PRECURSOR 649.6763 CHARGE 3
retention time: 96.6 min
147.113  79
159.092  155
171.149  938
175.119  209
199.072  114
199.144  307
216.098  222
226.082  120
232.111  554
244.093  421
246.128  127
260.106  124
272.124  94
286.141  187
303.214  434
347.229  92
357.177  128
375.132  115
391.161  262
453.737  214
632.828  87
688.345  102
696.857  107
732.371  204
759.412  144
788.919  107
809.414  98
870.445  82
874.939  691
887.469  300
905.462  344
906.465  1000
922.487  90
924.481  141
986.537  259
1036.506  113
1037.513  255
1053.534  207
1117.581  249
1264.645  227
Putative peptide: VVGDLAQFMVQNNLDKR
Confidence: 99%
Mass error: +1.4 ppm; Cleavages seen: 12 of 16; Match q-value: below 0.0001; Source protein: Pyruvate carboxylase (NEMVEDRAFT_v1g178585, A7RIZ1); Location: 931-947; Species: Nematostella vectensis; Precursor neutral mass: 1946.007 Da
Peaks accounted for: {"a2": 171.15, "y15 2+": 874.94, "y2": 303.21, "b2": 199.14, "y7": 887.47, "y8": 986.54, "y9": 1117.58, "y10": 1264.65, "y1": 175.12, "y12 2+": 732.37, "int GDL": 286.14, "y6": 759.41, "y16 2+": 924.48, "int GDLA": 357.18, "y11 2+": 696.86, "y13 2+": 788.92, "y11-NH3 2+": 688.35, "int VGD": 272.12, "y10 2+": 632.83, "y7-NH3": 870.45}

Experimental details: The biological material was derived from Nematostella vectensis. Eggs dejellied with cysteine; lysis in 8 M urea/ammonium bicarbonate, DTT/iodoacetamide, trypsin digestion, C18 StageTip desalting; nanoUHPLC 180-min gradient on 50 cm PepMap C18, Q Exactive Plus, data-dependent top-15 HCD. The protease used was trypsin. MS/MS fragmentation: HCD.